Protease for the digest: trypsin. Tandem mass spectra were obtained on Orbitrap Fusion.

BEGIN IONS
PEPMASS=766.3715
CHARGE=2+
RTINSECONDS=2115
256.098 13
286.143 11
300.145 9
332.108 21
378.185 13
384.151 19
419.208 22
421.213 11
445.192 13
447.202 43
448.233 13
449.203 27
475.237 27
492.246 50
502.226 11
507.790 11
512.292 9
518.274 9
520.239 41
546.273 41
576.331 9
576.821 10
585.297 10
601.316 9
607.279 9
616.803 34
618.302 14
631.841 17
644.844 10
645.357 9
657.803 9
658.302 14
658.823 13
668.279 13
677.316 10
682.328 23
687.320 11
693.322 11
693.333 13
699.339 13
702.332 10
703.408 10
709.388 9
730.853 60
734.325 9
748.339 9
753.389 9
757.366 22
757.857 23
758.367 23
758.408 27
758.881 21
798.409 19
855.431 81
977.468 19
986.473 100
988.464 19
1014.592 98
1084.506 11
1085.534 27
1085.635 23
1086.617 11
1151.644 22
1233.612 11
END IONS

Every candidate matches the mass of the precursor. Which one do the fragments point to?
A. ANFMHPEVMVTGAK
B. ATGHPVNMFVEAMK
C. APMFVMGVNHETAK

It's C: APMFVMGVNHETAK. Ion matches (b and y): 3 for A, 2 for B and 18 for C.

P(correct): 0.99
Peaks accounted for:
* 448.233 = y4
* 585.297 = y5 +H
* 699.339 = y6 +N
* 798.409 = y7 +V
* 855.431 = y8 +G
* 986.473 = y9 +M
* 1085.534 = y10 +V
* 616.803 = y11^2+ +F
* 682.328 = y12^2+ +M
* 730.853 = y13^2+ +P
* 447.202 = b4
* 546.273 = b5 +V
* 677.316 = b6 +M
* 734.325 = b7 +G
* 1084.506 = b10 +VNH
* 607.279 = b11^2+ +E
* 657.803 = b12^2+ +T
* 693.322 = b13^2+ +A
* 419.208 = y8-H2O^2+
* 518.274 = a5
* 757.366 = p-H2O^2+
* 757.857 = p-NH3^2+
* 378.185 = internal MFV
* 475.237 = internal PMFV